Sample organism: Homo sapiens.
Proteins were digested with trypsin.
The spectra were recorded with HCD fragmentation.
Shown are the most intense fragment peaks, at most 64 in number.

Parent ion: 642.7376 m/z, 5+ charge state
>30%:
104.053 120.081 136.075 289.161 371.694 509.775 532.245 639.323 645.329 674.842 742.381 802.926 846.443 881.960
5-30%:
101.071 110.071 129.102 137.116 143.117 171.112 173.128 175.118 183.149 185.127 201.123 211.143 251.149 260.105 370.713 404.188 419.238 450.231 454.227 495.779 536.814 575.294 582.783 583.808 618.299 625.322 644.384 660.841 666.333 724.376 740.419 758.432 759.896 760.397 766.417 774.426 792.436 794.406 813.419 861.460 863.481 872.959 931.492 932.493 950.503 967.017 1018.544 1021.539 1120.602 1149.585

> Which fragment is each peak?
175.118 = y(1) | 289.161 = y(2) | 404.188 = y(3) | 532.245 = y(4) | 645.329 = y(5) | 742.381 = y(6) | 371.694 = y(6)^2+ | 813.419 = y(7) | 802.926 = y(15)^2+ | 846.443 = y(16)^2+ | 881.960 = y(17)^2+ | 931.492 = y(18)^2+ | 967.017 = y(19)^2+ | 251.149 = b(2) | 758.432 = b(7) | 1018.544 = b(9) | 509.775 = b(9)^2+ | 1149.585 = b(10) | 575.294 = b(10)^2+ | 639.323 = b(11)^2+ | 674.842 = b(12)^2+ | 450.231 = b(12)^3+ | 724.376 = b(13)^2+ | 759.896 = b(14)^2+ | 618.299 = y(12)-NH3^2+ | 872.959 = y(17)-H2O^2+ | 740.419 = b(7)-H2O | 370.713 = b(7)-H2O^2+ | 419.238 = b(8)-H2O^2+ | 666.333 = b(12)-NH3^2+ | 794.406 = b(15)-H2O^2+ | 143.117 = int LG-CO | 171.112 = int LG | 183.149 = int PL-CO | 211.143 = int PL | 260.105 = int MQ | 454.227 = int PLQD | 101.071 = Q immonium | 104.053 = M immonium | 110.071 = H immonium | 136.075 = Y immonium | 760.397 = b(14)^2+ M+1

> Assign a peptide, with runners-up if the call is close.
IHIHLGSPYMQAVASPVRPASPSAPLQDNR
How sure: almost certain, 99%

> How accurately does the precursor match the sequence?
Computed m/z 642.7386, giving -1.5 ppm error.

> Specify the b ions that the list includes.
b2, b7, b9, b10, b11, b12, b13 and b14.

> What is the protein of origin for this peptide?
Filamin A-interacting protein 1-like (FILIP1L, Q4L180), residues 1062 to 1091.

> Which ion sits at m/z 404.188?
The annotation at m/z 404.188 is y(3), which stands for the last 3 residues (DNR), charge 1+.